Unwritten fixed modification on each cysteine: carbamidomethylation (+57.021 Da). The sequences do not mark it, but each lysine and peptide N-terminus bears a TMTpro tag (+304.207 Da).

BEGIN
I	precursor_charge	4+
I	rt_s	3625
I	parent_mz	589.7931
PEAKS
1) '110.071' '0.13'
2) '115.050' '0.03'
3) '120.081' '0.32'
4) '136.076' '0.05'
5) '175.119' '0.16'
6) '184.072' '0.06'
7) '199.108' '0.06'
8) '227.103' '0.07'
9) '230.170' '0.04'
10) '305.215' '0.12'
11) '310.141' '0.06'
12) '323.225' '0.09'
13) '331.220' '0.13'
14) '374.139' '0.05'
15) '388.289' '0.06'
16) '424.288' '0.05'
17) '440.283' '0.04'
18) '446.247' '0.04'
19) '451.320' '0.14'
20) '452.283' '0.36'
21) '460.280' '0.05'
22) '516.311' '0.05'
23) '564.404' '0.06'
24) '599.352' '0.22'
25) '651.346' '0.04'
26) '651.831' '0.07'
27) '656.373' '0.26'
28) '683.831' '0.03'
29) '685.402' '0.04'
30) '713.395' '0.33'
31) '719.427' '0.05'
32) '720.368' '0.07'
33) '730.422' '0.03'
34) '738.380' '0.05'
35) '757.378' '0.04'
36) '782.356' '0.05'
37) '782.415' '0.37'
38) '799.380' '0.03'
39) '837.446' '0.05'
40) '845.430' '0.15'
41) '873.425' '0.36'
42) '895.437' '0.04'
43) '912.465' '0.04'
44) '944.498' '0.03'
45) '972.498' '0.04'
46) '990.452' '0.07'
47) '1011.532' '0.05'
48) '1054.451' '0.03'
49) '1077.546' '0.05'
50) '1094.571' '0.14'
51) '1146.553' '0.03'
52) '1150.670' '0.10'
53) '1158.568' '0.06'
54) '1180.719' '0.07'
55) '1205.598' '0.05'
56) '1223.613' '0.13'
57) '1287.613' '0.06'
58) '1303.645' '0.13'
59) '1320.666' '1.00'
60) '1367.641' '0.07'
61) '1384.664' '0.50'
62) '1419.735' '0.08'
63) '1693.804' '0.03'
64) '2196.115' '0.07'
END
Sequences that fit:
* FFGGCVPEM(+15.99)VLTHDDRR 99%
Formula: C96[13C]7H159N27[15N]2O30S2
Calculated mass: 2355.1425 Da
Precursor mass error: +0.4 ppm
Matched intensity: 72%
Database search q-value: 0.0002
Protein: Methionine--tRNA ligase, cytoplasmic (Mars1, D3Z941)
Location: 666-682
Organism: Rattus norvegicus
Observed mass: 2355.143 Da
Labelled peaks: y11-CH4SO 1320.666, y11 1384.664, b5 873.425, b1 452.283, b4 713.395, immonium F 120.081, b3 656.373, b2 599.352, y1 175.119, a5 845.430, y9-CH4SO 1094.571, immonium H 110.071, y2 331.220, y10-CH4SO 1223.613, whole tag 305.215, y12-CH4SO 1419.735, internal-PE 227.103, y11-NH3 1367.641, y10 1287.613, y9 1158.568, internal-PE-CO 199.108, internal-PEM(+15.99) 374.139, y6-NH3 782.356, y8 1011.532, a1 424.288, y7-NH3 895.437, y7 912.465, a4 685.402, y3 446.247, b6 972.498, y11-H2O 2+ 683.831, y6 799.380, y15-CH4SO 1693.804, internal-GG 115.050, a6 944.498

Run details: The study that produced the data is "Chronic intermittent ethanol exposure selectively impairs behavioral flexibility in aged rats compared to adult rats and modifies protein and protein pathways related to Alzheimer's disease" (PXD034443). Sampled organism(s): Rattus norvegicus. Sample details: material: hippocampus; time: aged (70 weeks old at start); tmt mix: ethanol gavage and water gavage rats; fraction: 6. Digestion enzyme: trypsin. Run on Q Exactive HF.